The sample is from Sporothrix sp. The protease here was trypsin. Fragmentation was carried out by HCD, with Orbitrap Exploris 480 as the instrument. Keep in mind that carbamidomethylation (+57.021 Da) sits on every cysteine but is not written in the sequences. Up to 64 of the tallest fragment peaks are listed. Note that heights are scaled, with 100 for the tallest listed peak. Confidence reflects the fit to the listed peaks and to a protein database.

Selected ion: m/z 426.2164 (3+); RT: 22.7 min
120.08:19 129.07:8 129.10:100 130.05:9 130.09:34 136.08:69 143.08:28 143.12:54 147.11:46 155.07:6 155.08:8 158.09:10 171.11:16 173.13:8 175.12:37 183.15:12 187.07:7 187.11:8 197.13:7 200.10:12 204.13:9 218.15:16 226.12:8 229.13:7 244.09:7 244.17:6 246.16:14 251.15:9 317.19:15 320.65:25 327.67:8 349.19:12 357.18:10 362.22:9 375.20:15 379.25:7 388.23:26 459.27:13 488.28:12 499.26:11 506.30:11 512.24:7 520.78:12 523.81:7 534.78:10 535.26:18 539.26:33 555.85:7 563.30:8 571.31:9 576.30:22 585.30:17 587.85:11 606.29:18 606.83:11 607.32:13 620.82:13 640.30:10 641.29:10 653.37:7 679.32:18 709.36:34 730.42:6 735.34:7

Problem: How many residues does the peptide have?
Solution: 11 residues long.

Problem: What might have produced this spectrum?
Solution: KLHYEAGEMAK
Estimated confidence: confident, 99%

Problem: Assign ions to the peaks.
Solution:
129.10	y1-H2O
130.09	y1-NH3
136.08	imm. Y
147.11	y1
218.15	y2
327.67	b5-NH3++
349.19	y3
362.22	b3-NH3
379.25	b3
535.26	y5
606.29	y6
735.34	y7